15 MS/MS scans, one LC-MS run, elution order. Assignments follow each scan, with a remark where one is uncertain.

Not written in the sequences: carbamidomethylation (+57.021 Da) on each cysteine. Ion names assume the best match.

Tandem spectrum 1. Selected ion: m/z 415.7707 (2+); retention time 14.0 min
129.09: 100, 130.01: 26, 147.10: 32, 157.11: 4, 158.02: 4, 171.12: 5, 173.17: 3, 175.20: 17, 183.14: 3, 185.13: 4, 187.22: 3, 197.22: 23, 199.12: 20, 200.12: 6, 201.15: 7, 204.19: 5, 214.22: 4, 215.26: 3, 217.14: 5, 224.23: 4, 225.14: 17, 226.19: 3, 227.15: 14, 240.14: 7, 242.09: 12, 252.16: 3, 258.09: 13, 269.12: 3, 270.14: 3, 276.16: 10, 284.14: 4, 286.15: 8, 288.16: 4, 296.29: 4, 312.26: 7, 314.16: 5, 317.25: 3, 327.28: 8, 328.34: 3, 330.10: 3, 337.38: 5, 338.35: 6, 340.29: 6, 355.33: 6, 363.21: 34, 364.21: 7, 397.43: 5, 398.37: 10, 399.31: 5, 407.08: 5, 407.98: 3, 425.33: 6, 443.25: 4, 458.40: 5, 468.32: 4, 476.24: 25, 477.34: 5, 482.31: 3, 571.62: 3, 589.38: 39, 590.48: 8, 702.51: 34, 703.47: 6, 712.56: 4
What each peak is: y1 +K (147.10) | y2 +E (276.16) | y3 +S (363.21) | y4 +L (476.24) | y5 +I (589.38) | y6 +L (702.51) | b2 +KL (242.09) | b3 +I (355.33) | b4 +L (468.32) | y1-H2O (129.09) | y2-H2O (258.09) | b2-H2O (224.23) | b2-NH3 (225.14) | b3-NH3 (338.35) | a2 (214.22) | a3 (327.28) | y3 M+1 (364.21) | y4 M+1 (477.34) | y5 M+1 (590.48) | y6 M+1 (703.47)
Putative IDs:
1. KLILSEK (secure, 99%)
Matched intensity: 57%

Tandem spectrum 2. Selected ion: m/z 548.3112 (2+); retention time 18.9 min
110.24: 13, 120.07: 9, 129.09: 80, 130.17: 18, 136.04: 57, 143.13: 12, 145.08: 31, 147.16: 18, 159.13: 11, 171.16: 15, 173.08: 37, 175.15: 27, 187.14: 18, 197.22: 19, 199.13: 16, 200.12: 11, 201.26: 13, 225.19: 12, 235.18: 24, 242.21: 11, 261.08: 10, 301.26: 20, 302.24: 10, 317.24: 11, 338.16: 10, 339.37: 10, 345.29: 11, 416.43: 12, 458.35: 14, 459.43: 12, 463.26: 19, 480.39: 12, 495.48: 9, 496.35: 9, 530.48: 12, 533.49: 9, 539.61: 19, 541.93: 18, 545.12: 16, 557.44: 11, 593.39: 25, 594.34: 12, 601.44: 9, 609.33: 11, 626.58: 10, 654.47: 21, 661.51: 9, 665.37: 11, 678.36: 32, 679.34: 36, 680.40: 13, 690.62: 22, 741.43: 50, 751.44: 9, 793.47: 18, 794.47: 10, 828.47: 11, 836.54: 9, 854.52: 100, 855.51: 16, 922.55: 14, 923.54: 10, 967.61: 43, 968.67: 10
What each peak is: y1 +R (175.15) | y4 +FAS (480.39) | y6 +SS (654.47) | y7 +S (741.43) | y8 +L (854.52) | y9 +L (967.61) | b2 +KL (242.21) | y4-NH3 (463.26) | y8-H2O (836.54) | b2-NH3 (225.19) | parent-H2O²⁺ (539.61) | imm(F) (120.07) | y8 M+1 (855.51) | y9 M+1 (968.67)
Putative IDs:
1. KLLSSSFASR (favoured, 65%)
2. KLISSSFASR (outside chance, 35%)

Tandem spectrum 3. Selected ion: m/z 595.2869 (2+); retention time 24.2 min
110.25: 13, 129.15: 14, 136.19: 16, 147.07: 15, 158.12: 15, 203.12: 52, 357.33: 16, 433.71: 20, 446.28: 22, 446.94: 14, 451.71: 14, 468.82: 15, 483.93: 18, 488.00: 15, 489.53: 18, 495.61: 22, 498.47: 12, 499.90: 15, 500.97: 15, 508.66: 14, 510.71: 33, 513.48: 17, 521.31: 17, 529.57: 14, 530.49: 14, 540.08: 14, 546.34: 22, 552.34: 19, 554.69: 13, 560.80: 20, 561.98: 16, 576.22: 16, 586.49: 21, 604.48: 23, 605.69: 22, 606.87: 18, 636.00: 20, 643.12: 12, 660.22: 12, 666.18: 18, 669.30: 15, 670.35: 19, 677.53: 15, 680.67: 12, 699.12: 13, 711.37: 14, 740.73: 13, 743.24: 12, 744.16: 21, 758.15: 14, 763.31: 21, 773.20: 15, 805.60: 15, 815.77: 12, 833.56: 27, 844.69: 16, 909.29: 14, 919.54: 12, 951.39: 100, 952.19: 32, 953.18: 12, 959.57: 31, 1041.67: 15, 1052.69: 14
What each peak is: y1 +K (147.07) | y5 (660.22) | y6 +L (773.20) | y8 +DA (959.57) | y1-H2O (129.15) | a2 (203.12) | parent-H2O²⁺ (586.49) | imm(H) (110.25)
Putative IDs:
1. MVDALDFHNK (secure, 98%)
Matched intensity: 14%

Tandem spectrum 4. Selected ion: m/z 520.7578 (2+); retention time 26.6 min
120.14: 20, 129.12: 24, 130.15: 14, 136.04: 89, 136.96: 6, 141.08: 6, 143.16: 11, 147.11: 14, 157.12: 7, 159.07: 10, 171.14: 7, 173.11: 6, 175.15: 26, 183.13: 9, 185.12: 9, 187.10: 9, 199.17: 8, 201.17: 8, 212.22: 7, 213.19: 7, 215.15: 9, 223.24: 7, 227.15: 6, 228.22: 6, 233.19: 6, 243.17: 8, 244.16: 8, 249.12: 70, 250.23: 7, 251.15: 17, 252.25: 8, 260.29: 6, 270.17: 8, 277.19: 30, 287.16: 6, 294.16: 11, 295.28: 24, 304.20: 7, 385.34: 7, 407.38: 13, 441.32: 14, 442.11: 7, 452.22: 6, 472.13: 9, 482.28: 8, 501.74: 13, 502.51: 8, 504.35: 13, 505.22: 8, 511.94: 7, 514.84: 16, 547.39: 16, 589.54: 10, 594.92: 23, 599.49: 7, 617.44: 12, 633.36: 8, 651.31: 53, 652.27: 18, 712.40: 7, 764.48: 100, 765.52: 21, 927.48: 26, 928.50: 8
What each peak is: y1 +R (175.15) | y2 +E (304.20) | y5 +ESM (651.31) | y6 +I (764.48) | y7 +Y (927.48) | b2 +LY (277.19) | y1-H2O (157.12) | y2-NH3 (287.16) | y5-H2O (633.36) | a2 (249.12) | parent-H2O²⁺ (511.94) | imm(Y) (136.04) | y5 M+1 (652.27) | y6 M+1 (765.52) | y7 M+1 (928.50)
Putative IDs:
1. LYIESMER (secure, 99%)
Matched intensity: 48%

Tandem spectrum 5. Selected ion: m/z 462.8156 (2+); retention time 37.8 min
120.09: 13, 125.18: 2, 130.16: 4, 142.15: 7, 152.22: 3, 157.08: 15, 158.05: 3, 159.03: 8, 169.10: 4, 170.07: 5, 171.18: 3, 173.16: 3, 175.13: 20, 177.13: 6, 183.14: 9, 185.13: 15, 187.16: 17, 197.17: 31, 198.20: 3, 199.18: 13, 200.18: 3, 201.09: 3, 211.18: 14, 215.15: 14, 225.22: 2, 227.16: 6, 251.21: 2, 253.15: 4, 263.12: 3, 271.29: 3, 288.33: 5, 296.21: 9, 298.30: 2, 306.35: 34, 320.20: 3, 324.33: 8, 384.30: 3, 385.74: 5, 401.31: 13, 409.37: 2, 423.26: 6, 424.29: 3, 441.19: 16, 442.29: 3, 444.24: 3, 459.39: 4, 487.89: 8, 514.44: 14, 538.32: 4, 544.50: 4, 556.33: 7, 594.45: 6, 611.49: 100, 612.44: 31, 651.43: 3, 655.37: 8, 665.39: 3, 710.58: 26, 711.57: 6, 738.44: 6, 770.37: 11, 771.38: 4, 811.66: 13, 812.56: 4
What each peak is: y1 +R (175.13) | y2 +I (288.33) | y3 +I (401.31) | y4 +L (514.44) | y5 +P (611.49) | y5²⁺ (306.35) | y6 +V (710.58) | y7 +T (811.66) | b2 +LT (215.15) | y1-H2O (157.08) | y2-NH3 (271.29) | y3-NH3 (384.30) | y5-NH3 (594.45) | b2-H2O (197.17) | b3-H2O (296.21) | a2 (187.16) | y5 M+1 (612.44) | y6 M+1 (711.57) | y7 M+1 (812.56)
Putative IDs:
1. LTVPLIIR (secure, 99%)
Matched intensity: 59%

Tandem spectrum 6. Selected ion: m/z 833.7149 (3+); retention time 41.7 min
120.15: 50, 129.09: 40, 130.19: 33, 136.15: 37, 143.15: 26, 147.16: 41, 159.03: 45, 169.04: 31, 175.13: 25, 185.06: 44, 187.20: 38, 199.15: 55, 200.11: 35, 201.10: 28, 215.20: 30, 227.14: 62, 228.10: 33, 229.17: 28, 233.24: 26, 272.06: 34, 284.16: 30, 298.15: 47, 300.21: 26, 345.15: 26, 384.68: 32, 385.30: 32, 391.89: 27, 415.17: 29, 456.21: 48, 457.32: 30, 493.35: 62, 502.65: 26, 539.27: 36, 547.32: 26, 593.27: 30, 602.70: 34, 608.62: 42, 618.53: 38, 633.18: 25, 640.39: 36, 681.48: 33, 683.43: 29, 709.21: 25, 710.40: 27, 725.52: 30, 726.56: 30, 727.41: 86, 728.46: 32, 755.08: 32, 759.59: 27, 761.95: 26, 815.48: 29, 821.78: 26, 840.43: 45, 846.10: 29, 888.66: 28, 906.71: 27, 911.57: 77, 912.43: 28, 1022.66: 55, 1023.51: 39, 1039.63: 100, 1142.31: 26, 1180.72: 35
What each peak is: y1 +K (147.16) | y4 +CGE (493.35) | y6 +SF (727.41) | y7 +L (840.43) | y8 +A (911.57) | y9 +Q (1039.63) | y19²⁺ (1022.66) | b2 +GT (159.03) | b4 +PE (385.30) | b5 +A (456.21) | b14²⁺ (681.48) | y6-NH3 (710.40) | y5 or b7 (640.39) | imm(F) (120.15) | y6 M+1 (728.46) | y8 M+1 (912.43)
Putative IDs:
1. GTPEAPSCGFSAQAVQALSFCGEK (probable, 90%)
Matched intensity: 34%

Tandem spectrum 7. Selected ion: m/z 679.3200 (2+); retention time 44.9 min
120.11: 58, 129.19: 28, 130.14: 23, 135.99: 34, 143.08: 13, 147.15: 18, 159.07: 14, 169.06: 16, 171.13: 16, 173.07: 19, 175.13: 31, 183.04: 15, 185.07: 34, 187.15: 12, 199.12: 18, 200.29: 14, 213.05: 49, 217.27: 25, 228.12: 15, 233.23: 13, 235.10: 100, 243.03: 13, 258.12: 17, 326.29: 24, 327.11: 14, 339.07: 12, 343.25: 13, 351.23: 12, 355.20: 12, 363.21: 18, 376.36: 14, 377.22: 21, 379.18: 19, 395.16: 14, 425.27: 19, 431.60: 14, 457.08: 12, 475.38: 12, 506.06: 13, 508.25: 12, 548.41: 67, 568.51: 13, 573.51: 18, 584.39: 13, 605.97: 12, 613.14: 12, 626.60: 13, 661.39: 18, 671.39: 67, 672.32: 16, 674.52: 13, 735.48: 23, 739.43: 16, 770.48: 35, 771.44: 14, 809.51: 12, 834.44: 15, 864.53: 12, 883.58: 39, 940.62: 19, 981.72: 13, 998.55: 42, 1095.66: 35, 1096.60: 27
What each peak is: y1 +K (147.15) | y3 +TE (377.22) | y4 +M (508.25) | y5 +Y (671.39) | y6 +V (770.48) | y7 +L (883.58) | y8 +D (998.55) | y9 +P (1095.66) | y9²⁺ (548.41) | b4 (475.38) | y1-H2O (129.19) | a2 (235.10) | imm(F) (120.11) | imm(Y) (135.99) | y5 M+1 (672.32) | y6 M+1 (771.44) | y9 M+1 (1096.60)
Putative IDs:
1. DFPDLVYMTEK (secure, 99%)
Matched intensity: 44%

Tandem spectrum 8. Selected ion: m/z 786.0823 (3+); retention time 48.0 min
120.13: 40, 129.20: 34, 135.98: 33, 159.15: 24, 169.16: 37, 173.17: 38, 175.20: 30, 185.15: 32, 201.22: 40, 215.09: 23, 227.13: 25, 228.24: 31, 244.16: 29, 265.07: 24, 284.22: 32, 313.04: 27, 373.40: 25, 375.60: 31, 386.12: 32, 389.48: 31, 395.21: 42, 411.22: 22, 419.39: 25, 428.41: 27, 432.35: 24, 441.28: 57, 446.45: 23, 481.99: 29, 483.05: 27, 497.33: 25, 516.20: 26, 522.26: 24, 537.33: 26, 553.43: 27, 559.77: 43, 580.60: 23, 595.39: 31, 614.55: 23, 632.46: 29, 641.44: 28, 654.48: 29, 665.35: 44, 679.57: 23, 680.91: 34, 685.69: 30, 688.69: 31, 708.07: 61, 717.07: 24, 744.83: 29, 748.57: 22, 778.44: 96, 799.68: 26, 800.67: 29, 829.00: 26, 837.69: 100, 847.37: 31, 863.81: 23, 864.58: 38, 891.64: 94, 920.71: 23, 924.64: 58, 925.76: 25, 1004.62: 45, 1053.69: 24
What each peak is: y3 +FFK (441.28) | y5 +SI (641.44) | y7 +PV (837.69) | y7²⁺ (419.39) | y8 +S (924.64) | y9 +E (1053.69) | y21³⁺ (748.57) | b3 +IGG (228.24) | b7 (665.35) | b8 +I (778.44) | b9 +L (891.64) | b9²⁺ (446.45) | b10 +L (1004.62) | b11²⁺ +N (559.77) | b12²⁺ +A (595.39) | b14²⁺ +NE (717.07) | y1-H2O (129.20) | b14-H2O²⁺ (708.07) | imm(F) (120.13) | y8 M+1 (925.76)
Putative IDs:
1. IGGEHGNILLNANESPVSIFFK (secure, 99%)
Matched intensity: 42%

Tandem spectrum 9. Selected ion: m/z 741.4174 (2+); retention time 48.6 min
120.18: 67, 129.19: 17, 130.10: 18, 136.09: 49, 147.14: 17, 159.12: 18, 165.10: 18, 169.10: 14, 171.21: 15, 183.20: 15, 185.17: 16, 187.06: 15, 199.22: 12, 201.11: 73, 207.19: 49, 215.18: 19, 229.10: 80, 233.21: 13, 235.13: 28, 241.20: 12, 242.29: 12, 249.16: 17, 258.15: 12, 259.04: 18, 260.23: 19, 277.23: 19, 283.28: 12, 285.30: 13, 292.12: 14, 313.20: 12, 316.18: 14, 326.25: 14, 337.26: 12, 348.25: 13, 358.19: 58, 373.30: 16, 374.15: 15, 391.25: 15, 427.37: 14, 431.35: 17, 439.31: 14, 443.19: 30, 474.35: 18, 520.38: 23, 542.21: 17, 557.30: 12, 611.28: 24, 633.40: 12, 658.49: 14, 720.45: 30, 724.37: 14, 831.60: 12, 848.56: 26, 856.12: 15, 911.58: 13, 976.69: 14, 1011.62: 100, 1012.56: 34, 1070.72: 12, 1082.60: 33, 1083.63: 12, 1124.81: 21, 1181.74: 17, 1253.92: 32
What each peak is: y1 +K (147.14) | y2 +L (260.23) | y3 +I (373.30) | y4 +F (520.38) | y5 +L (633.40) | y6 +S (720.45) | y7 +Q (848.56) | y8 +Y (1011.62) | y9 +I (1124.81) | y10 +E (1253.92) | b2 +VE (229.10) | b3 +E (358.19) | y1-H2O (129.19) | y1-NH3 (130.10) | y2-H2O (242.29) | a2 (201.11) | a4 (443.19) | imm(F) (120.18) | imm(Y) (136.09) | y8 M+1 (1012.56)
Putative IDs:
1. VEEIYQSLFILK (secure, 99%)
Matched intensity: 51%

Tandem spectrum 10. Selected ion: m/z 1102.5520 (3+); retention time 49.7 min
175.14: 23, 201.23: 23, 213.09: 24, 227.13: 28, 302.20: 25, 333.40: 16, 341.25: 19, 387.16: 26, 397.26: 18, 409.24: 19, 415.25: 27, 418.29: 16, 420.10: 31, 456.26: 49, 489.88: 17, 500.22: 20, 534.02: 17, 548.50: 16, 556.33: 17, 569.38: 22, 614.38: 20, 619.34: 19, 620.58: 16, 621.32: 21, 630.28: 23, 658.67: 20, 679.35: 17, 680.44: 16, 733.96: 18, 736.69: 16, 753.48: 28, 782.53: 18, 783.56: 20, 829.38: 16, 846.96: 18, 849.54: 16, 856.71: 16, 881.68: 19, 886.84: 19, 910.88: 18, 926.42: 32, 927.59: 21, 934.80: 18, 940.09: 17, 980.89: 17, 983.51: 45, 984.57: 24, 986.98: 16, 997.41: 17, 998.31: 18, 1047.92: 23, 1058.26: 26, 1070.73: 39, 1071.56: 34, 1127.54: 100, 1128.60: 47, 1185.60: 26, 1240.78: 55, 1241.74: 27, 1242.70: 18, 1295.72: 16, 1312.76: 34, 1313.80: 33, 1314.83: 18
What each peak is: y1 +R (175.14) | y4 +SSA (420.10) | y6 +AQ (619.34) | y9 +GSY (926.42) | y10 +G (983.51) | y12 +GS (1127.54) | y13 +I (1240.78) | y20²⁺ (997.41) | b3 +TSL (302.20) | b4 +I (415.25) | b13 (1312.76) | b19²⁺ (998.31) | y19-H2O²⁺ (940.09) | b4-H2O (397.26) | b13-NH3 (1295.72) | y7 or b8-H2O (782.53) | y9 M+1 (927.59) | y10 M+1 (984.57) | y12 M+1 (1128.60) | y13 M+1 (1241.74) | b13 M+1 (1313.80)
Putative IDs:
1. TSLIITGNGDVIQPEDDLIAIGSGGSYAQSSAR (probable, 90%)
Matched intensity: 42%

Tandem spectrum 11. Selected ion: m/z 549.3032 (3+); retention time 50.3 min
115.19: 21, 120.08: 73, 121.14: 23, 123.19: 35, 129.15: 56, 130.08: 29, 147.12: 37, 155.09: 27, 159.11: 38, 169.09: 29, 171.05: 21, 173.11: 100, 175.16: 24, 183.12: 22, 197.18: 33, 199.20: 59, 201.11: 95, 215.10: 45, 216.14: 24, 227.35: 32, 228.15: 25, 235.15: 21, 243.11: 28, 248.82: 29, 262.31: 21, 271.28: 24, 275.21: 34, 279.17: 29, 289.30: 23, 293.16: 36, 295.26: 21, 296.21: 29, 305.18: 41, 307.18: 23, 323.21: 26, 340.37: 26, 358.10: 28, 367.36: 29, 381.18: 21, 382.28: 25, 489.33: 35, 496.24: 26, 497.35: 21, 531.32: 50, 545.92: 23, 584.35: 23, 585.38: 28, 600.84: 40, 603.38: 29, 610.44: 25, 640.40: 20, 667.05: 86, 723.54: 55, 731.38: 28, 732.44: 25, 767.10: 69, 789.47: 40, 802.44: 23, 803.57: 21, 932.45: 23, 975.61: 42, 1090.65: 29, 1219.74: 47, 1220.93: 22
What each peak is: y1 +K (147.12) | y2 +K (275.21) | y4 +TI (489.33) | y5 +N (603.38) | y6 +W (789.47) | y7 +W (975.61) | y8 +D (1090.65) | y8²⁺ (545.92) | y9 +E (1219.74) | y9²⁺ (610.44) | y10²⁺ +L (667.05) | y11²⁺ +L (723.54) | y12²⁺ +S (767.10) | b2 +IS (201.11) | y1-H2O (129.15) | y5-H2O (585.38) | b2-H2O (183.12) | b3-H2O (296.21) | a2 (173.11) | imm(W) (159.11) | y9 M+1 (1220.93)
Putative IDs:
1. ISLLEDWWNTIKK (secure, 99%)
Matched intensity: 43%

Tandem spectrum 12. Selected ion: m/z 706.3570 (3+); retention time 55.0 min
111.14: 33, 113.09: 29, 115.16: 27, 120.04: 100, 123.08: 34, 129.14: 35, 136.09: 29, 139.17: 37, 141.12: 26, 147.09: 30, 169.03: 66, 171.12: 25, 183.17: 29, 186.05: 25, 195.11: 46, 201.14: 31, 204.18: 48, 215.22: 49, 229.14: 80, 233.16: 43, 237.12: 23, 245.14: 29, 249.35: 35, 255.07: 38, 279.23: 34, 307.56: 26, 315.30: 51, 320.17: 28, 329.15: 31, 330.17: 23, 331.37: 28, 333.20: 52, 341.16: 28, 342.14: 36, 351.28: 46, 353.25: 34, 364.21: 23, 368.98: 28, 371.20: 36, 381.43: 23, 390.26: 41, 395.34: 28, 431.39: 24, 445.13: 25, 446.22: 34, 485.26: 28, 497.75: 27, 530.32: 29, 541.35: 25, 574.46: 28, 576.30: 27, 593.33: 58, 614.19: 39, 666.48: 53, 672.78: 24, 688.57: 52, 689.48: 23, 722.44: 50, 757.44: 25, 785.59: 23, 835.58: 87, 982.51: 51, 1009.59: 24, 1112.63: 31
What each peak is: y1 +K (147.09) | y2 +G (204.18) | y3 +E (333.20) | y4 +I (446.22) | y5 +F (593.33) | y6 +E (722.44) | y7 +L (835.58) | y8 +F (982.51) | b2 +NN (229.14) | b2²⁺ (115.16) | b3 +I (342.14) | y1-H2O (129.14) | y5-NH3 (576.30) | a2 (201.14) | imm(F) (120.04) | imm(Y) (136.09)
Putative IDs:
1. NNISYISTGGGAFLEFIEGK (secure, 99%)
Matched intensity: 33%

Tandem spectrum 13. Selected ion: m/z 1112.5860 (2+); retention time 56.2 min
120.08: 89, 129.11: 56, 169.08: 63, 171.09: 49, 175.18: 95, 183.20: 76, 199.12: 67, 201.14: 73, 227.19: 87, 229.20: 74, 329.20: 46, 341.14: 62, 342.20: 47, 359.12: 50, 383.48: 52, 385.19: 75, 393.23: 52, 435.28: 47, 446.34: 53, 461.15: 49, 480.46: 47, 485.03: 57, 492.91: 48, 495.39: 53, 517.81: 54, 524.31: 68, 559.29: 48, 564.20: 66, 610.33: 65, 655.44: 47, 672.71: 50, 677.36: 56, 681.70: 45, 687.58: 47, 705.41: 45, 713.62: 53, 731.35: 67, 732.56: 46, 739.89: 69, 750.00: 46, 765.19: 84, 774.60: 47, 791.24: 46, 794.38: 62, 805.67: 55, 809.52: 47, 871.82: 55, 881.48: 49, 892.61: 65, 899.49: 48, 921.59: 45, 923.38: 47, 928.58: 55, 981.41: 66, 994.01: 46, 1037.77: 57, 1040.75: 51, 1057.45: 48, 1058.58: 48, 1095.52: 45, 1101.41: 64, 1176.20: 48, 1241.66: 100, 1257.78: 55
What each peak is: y1 +R (175.18) | y3 +FI (435.28) | y4 +E (564.20) | y5 +I (677.36) | y6 +N (791.24) | y7 +H (928.58) | y8 +E (1057.45) | y10 +SI (1257.78) | y14²⁺ (892.61) | b2 +LL (227.19) | b6 (705.41) | b5-H2O (524.31) | a2 (199.12) | imm(F) (120.08)
Putative IDs:
1. LLLTTYFDSIEHNIEFIR (secure, 99%)
Matched intensity: 24%

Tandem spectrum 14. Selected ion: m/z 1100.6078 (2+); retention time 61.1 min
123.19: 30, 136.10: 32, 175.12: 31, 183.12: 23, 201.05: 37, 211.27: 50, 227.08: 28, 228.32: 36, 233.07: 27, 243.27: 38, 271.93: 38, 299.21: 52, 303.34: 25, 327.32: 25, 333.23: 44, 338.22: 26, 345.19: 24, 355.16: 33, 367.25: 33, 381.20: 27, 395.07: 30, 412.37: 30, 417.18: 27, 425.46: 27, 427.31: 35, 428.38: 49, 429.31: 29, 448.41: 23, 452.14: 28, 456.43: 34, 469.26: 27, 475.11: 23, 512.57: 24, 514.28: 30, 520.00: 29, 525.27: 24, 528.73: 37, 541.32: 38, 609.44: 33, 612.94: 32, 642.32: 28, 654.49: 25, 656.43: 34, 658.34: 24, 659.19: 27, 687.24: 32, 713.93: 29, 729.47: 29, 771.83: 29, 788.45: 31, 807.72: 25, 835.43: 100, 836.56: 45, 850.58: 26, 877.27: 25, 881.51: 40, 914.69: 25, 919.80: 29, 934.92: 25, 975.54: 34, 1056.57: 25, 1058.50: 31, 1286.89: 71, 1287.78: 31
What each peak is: y2 +WK (333.23) | y4 +YL (609.44) | y6 +PE (835.43) | y10 (1286.89) | b2 +IN (228.32) | b3 +A (299.21) | b4 +L (412.37) | b5 +E (541.32) | b6 +I (654.49) | b8 +LM[Oxidation] (914.69) | y3-H2O (428.38) | imm(Y) (136.10) | y6 M+1 (836.56) | y10 M+1 (1287.78)
Putative IDs:
1. INALEILM[Oxidation]PIIQPEYLWK (secure, 99%)
Matched intensity: 29%

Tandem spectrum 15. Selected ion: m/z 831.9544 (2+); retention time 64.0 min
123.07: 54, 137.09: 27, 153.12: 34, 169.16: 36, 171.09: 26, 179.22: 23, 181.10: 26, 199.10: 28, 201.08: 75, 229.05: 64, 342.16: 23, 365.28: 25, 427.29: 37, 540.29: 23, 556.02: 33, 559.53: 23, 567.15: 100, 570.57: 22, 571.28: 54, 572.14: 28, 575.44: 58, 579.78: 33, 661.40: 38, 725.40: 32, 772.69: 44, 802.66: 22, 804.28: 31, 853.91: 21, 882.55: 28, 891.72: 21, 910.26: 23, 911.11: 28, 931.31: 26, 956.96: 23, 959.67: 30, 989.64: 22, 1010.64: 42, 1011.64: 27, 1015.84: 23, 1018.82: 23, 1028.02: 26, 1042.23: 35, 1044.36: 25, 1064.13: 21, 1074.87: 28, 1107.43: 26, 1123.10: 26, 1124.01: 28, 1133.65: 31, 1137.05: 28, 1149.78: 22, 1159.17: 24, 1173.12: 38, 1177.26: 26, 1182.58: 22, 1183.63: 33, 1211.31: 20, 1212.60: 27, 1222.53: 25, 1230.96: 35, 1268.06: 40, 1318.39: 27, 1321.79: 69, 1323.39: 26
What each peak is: y8 (1010.64) | y11 +PTI (1321.79) | y11²⁺ (661.40) | b2 +DL (229.05) | b3 +L (342.16) | b5 +PT (540.29) | a2 (201.08) | y8 M+1 (1011.64)
Putative IDs:
1. DLLPTIDLIYDMIK (probable, 90%)
Matched intensity: 17%

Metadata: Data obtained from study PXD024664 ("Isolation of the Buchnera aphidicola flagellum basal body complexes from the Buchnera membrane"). Sample source (organism): Buchnera aphidicola str. APS (Acyrthosiphon pisum). The sample: strain: APS (symbiont of Acyrthosiphon pisum); material: Buchnera cells isolated from pea aphids; host: Acyrthosiphon pisum line LSR1, 4th instar. The sample was digested using trypsin. The peptides were measured on Orbitrap Fusion. Fragment tolerance: 0.5 m/z.